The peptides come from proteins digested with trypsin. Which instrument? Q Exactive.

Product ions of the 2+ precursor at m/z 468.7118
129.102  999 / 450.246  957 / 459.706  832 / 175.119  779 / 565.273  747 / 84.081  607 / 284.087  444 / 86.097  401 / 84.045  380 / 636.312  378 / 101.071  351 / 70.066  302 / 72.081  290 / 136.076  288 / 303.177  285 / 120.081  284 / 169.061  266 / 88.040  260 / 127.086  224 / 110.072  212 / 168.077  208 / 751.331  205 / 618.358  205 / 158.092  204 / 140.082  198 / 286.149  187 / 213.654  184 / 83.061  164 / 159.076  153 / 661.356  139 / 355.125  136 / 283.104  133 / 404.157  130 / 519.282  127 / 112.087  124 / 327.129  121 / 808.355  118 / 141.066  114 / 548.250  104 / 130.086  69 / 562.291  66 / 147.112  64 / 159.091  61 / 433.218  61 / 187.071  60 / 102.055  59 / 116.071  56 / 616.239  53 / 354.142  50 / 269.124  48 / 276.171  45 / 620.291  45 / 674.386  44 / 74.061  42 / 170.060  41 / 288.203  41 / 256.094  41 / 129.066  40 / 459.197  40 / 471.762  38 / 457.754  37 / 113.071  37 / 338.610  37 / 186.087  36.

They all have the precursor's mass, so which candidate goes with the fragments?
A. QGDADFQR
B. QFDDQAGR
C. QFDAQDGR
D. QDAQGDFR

Answer A: QGDADFQR.

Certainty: very strong, 99%
Fragment assignments: imm(Q-17) = 84.045; imm(D) = 88.040; a1 = 101.071; imm(R-17) = 112.087; imm(F) = 120.081; a2 = 158.092; internal DA-28 = 159.076; b2-18 = 168.077; b2-17 = 169.061; y1 = 175.119; b2 = 186.087; internal DA = 187.071; b3-18 = 283.104; b3-17 = 284.087; y2-17 = 286.149; y2 = 303.177; b4-18 = 354.142; b4-17 = 355.125; y3-17 = 433.218; y3 = 450.246; prec-18^2+ = 459.706; y4-17 = 548.250; y4 = 565.273; b6-18 = 616.239; y5 = 636.312; y6 = 751.331; y7 = 808.355